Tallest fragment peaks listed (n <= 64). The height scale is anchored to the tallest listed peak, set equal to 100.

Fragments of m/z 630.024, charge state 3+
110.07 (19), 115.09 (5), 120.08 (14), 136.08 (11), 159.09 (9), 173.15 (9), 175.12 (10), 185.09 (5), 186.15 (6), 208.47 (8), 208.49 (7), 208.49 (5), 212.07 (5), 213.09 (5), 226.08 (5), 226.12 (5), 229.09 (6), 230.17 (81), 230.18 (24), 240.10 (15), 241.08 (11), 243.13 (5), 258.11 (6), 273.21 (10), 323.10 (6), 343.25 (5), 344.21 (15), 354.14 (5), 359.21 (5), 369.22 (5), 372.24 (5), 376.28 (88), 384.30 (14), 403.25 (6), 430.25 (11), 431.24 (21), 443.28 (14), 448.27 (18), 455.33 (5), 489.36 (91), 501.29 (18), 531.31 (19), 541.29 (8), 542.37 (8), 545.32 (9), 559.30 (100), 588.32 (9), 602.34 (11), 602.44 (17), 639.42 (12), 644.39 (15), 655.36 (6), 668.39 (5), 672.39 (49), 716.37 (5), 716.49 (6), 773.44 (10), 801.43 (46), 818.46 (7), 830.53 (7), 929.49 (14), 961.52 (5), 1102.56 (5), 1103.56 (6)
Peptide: (+229.16)-NSQLEQENNLLK(+229.16) - 99%
Molecular formula: C75[13C]8H140N20[15N]2O27
Calculated monoisotopic mass: 1887.0467 Da
Intensity explained: 63%
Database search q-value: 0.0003
Observed mass: 1887.050 Da
Peak annotations: 376.28 (y1), 489.36 (y2), 602.44 (y3), 716.49 (y4), 830.53 (y5), 344.21 (b1), 431.24 (b2), 559.30 (b3), 672.39 (b4), 801.43 (b5), 929.49 (b6), 541.29 (b3-H2O), 655.36 (b4-NH3), 403.25 (a2), 531.31 (a3), 644.39 (a4), 773.44 (a5), 229.09 (int. NN), 240.10 (int. EQ-H2O), 243.13 (int. LE), 258.11 (int. EQ), 230.17 (tag ion)

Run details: Sample from Homo sapiens. Conditions of this sample: run type: fraction series; material: cells; fraction: 3. Protease: trypsin. Fragmentation was carried out by HCD, with Q Exactive HF as the instrument.